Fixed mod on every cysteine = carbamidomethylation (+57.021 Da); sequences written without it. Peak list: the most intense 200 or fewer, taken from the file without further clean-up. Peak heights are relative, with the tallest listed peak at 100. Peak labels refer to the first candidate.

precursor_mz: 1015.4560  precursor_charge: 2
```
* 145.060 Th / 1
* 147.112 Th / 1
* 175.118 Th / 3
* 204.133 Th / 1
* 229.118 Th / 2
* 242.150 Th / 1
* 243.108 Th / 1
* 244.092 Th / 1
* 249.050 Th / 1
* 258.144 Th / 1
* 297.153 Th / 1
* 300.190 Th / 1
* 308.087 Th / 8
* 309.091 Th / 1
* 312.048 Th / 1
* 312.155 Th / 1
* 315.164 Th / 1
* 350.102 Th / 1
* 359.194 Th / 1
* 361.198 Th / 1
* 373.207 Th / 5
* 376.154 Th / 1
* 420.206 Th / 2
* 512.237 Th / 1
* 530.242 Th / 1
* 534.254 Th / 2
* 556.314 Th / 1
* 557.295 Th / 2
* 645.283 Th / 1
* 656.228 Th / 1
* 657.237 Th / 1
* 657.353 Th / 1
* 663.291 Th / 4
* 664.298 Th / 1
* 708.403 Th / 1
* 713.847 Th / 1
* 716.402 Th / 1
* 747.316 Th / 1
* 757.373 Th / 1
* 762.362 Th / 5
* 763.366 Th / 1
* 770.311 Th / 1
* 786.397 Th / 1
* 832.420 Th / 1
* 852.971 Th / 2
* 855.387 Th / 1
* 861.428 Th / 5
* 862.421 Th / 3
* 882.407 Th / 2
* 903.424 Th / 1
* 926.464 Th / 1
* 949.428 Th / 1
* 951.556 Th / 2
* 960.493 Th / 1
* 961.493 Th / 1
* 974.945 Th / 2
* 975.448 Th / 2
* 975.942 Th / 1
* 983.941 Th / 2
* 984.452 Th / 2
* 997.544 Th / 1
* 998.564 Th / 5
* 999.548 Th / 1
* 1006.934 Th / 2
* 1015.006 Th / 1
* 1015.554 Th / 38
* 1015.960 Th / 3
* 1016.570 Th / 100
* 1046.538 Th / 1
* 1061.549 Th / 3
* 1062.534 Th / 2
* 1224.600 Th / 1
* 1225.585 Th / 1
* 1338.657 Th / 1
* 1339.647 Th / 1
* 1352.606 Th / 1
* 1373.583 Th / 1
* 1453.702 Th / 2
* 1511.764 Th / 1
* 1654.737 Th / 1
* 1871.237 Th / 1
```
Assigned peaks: [(147.112, "y1"), (204.133, "y2"), (420.206, "y4"), (534.254, "y5"), (663.291, "y6"), (762.362, "y7"), (861.428, "y8"), (960.493, "y9"), (1061.549, "y10"), (1224.600, "y11"), (1338.657, "y12"), (1654.737, "y16"), (229.118, "b2"), (376.154, "b3"), (315.164, "y3-H2O"), (645.283, "y6-H2O"), (312.155, "b3-CH4SO"), (1006.934, "precursor-NH3²⁺"), (300.190, "internal TVV"), (350.102, "internal M[+15.9949]SD"), (664.298, "y6 iso1"), (763.366, "y7 iso1"), (961.493, "y9 iso1")]
Ranked matches:
* VEM[+15.9949]SDGGNYTVVVENSEGK 99%
PTMs: oxidation on M3
Theoretical neutral mass: 2028.8946 Da
Precursor mass error: +1.4 ppm
Backbone bonds with an ion: 13 of 18
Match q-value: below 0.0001
Order taken from the database: V1-E2, S4-G7, S16-E17

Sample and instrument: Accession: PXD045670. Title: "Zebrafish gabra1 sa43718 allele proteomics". Species sampled: Danio rerio. Experimental condition: material: whole brain homogenate. The sample was digested using trypsin. MS used: Q Exactive.